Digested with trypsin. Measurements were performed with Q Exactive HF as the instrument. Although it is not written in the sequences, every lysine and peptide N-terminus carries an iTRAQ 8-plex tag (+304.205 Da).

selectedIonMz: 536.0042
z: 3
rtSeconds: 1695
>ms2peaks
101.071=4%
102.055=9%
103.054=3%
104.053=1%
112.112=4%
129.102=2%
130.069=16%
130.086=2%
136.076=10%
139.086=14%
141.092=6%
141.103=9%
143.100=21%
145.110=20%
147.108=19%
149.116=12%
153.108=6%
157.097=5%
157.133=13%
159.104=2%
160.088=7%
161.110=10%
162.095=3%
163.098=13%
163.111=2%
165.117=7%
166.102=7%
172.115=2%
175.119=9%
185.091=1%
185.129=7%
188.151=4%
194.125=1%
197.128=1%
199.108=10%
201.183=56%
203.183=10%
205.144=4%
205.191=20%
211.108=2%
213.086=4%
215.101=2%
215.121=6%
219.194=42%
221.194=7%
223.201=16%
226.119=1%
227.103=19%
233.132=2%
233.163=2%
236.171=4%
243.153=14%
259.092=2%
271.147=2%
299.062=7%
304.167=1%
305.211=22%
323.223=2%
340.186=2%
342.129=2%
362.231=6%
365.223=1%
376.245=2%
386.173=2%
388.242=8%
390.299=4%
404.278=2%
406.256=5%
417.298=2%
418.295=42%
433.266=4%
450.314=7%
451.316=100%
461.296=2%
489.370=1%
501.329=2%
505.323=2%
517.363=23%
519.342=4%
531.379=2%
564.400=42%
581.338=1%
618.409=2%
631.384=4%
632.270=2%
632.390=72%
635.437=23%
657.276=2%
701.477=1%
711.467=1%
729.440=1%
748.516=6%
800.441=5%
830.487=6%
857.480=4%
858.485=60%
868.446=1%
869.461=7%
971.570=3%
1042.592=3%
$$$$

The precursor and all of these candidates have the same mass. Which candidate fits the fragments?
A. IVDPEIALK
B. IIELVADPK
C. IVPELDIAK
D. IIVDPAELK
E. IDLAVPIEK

The peptide is IVDPEIALK (A). Ion matches (b and y): 10 for A, 3 for B, 5 for C, 5 for D and 2 for E.

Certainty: 99%
Fragment ions:
451.316: y1+
632.390: b3+
858.485: b5+
418.295: b1+
564.400: y2+
517.363: b2+
635.437: y3+
305.211: intact tag
102.055: Imm-E
830.487: a5+
748.516: y4+
390.299: a1+
971.570: b6+
342.129: int. DPE
340.186: int. PEI
618.409: y3-NH3+
729.440: b4+
489.370: a2+